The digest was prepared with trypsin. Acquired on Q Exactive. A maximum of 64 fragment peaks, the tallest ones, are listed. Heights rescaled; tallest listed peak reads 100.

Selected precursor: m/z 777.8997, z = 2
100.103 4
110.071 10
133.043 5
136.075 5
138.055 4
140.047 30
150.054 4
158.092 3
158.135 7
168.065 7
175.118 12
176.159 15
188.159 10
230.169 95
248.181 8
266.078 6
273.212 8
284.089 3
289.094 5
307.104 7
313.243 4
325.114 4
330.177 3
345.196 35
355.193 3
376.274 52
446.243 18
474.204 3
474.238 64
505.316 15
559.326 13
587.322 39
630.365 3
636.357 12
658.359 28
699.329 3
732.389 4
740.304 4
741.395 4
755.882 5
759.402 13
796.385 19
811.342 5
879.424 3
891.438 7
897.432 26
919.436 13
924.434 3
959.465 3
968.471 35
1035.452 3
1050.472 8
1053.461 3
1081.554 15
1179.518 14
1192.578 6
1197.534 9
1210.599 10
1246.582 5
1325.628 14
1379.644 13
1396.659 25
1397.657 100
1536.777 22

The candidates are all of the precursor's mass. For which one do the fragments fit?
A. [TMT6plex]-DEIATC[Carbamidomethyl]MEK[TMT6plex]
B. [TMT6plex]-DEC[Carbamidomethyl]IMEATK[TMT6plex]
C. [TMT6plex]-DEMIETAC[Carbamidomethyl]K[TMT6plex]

[TMT6plex]-DEIATC[Carbamidomethyl]MEK[TMT6plex], labeled A. Matched fragment ions of the b and y series: 16 for A, 6 for B and 6 for C.

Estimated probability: 0.99
Fragment assignments: 133.043 = imm C(cam) | 230.169 = whole tag | 345.196 = b1 | 376.274 = y1 | 446.243 = a2 | 474.238 = b2 | 505.316 = y2 | 559.326 = a3 | 587.322 = b3 | 630.365 = a4 | 636.357 = y3 | 658.359 = b4 | 741.395 = b5-H2O | 759.402 = b5 | 796.385 = y4 | 879.424 = y5-H2O | 891.438 = a6 | 897.432 = y5 | 919.436 = b6 | 968.471 = y6 | 1050.472 = b7 | 1081.554 = y7 | 1179.518 = b8 | 1192.578 = y8-H2O | 1210.599 = y8